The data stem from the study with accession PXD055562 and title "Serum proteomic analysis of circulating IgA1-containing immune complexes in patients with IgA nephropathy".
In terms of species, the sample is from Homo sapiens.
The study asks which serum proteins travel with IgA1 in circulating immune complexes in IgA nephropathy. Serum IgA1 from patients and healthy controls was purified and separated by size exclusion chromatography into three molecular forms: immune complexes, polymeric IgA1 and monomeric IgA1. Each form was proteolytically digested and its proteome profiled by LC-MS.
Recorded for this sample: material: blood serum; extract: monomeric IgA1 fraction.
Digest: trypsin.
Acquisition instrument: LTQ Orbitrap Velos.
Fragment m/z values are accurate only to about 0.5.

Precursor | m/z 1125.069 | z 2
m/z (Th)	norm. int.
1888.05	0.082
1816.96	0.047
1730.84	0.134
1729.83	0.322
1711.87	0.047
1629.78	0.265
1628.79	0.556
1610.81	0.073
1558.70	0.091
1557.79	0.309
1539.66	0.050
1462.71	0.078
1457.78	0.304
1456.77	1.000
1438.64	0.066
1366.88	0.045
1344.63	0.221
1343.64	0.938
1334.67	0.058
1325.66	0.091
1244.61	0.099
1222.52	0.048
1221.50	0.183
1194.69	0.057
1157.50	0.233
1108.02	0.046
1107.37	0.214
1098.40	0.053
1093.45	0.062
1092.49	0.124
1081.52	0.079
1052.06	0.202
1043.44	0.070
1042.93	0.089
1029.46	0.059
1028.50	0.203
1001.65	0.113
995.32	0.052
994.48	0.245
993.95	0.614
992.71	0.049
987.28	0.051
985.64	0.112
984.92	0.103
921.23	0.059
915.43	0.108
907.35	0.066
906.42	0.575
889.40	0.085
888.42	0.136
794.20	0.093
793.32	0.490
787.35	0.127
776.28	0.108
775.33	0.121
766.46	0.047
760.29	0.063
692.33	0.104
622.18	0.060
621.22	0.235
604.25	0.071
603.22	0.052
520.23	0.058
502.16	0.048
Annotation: 1456.77 b13; 1343.64 b12; 993.95 y19^2; 906.42 y9; 1628.79 b15; 793.32 y8; 1729.83 b16; 1557.79 b14; 1457.78 b13 isotope; 1629.78 b15 isotope; 621.22 y6; 1157.50 b10; 1344.63 b12 isotope; 1028.50 b9; 1221.50 y12; 888.42 y9-H2O; 1730.84 b16 isotope; 787.35 b7; 1092.49 y11; 775.33 y8-H2O; 1001.65 b19^2; 915.43 b8; 692.33 y7; 984.92 y19-H2O^2; 1244.61 b11; 794.20 y8 isotope; 1558.70 b14 isotope; 1325.66 b12-H2O; 1888.05 b18; 1462.71 y14; 1610.81 b15-H2O; 604.25 y6-NH3; 907.35 y9 isotope; 1438.64 b13-H2O; 1093.45 y11 isotope; 622.18 y6 isotope; 1029.46 b9 isotope; 1334.67 y13; 520.23 y5; 603.22 y6-H2O; 1539.66 b14-H2O; 502.16 y5-H2O; 1222.52 y12 isotope; 1816.96 b17; 1711.87 b16-H2O
What it could be:
- FDPAKLDQIESVITATSANTQ | 99%
Modified residues: none
Chemical formula: C97H157N25O36
Backbone bonds with an ion: 14 of 20
Protein: Inter-alpha-trypsin inhibitor heavy chain H2 (ITIH2, P19823)
Residues: 533-553
Measured neutral mass: 2248.123 Da
Order taken from the database: F1-D2, P3-D7, T20-Q21